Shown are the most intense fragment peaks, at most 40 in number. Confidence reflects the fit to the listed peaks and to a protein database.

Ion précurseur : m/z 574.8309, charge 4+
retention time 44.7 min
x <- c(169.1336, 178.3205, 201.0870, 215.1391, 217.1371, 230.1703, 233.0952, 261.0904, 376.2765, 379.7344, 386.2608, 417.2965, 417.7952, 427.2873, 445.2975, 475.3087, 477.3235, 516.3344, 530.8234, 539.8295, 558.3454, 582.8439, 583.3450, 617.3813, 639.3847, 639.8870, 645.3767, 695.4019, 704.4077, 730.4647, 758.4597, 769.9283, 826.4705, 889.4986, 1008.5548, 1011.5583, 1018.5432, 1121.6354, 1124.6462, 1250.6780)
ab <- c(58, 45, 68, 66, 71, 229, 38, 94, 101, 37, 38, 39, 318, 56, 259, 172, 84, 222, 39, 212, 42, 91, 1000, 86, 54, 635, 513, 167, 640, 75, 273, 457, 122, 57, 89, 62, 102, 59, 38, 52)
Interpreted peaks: 201.0870 -> AE internal, 230.1703 -> whole tag, 233.0952 -> ME-CO internal, 261.0904 -> ME internal, 376.2765 -> y1, 379.7344 -> b5²⁺, 417.7952 -> y3²⁺, 427.2873 -> b2-H2O, 445.2975 -> b2, 475.3087 -> y4²⁺, 477.3235 -> y2, 516.3344 -> b3, 530.8234 -> y5-H2O²⁺, 539.8295 -> y5²⁺, 558.3454 -> K[+229.1629]AE internal, 583.3450 -> y6²⁺, 617.3813 -> a4, 639.8870 -> y7²⁺, 645.3767 -> b4, 695.4019 -> y8-H2O²⁺, 704.4077 -> y8²⁺, 730.4647 -> a5, 758.4597 -> b5, 769.9283 -> y9²⁺, 826.4705 -> y10²⁺, 889.4986 -> b6, 1018.5432 -> b7
Candidate sequences:
1. SK[+229.1629]AELMEISEDK[+229.1629]TK[+229.1629] (high)
PTMs: a TMT 6/10/11-plex tag on K2, a TMT 6/10/11-plex tag on K12 and a TMT 6/10/11-plex tag on K14; Elemental formula: C91[13C]12H177N20[15N]3O32S; Mass error: -0.8 ppm; Share of listed intensity explained: 89%; Protein: Lupus La protein (SSB, P05455); Position in protein: 75-88; Neutral mass: 2295.294 Da; Residues the ladder does not order: S1-K2

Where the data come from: The sample under study is from Homo sapiens. Recorded for this sample: material: cultured cells. The proteins underwent trypsin digestion. Precursors were fragmented using HCD; instrument: Orbitrap Fusion Lumos.